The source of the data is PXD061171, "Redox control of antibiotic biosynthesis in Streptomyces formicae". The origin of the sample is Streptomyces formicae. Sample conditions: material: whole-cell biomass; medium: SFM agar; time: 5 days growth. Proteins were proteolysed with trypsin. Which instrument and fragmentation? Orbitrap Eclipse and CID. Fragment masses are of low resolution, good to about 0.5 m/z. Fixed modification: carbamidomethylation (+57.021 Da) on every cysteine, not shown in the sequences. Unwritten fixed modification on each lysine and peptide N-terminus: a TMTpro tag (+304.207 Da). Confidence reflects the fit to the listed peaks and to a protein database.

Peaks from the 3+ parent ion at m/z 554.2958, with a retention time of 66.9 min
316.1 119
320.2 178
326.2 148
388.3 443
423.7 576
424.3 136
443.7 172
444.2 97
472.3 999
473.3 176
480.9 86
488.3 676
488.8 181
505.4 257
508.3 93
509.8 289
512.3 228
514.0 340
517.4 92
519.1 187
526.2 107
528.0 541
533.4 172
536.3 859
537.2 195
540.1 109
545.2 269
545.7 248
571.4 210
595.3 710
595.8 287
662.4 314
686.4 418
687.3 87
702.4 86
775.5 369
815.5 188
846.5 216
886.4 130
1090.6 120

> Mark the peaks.
472.3 → y4
571.4 → y5 +V
686.4 → y6 +D
815.5 → y7 +E
886.4 → y8 +A
443.7 → y8++
662.4 → b3 +DEL
775.5 → b4 +L
388.3 → b4++
846.5 → b5 +A
423.7 → b5++
488.3 → b6++ +E
1090.6 → b7 +D
545.7 → b7++
595.3 → b8++ +V
473.3 → y4 M+1
687.3 → y6 M+1

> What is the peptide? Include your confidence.
DELLAEDVPAER - high

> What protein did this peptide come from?
5-oxoprolinase (KY5_1131c, A0A291Q354), residues 531 to 542.

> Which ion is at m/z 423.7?
Assignment for m/z 423.7: b5++, i.e. the first 5 residues (DELLA), charge 2+.

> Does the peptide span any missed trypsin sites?
There are none.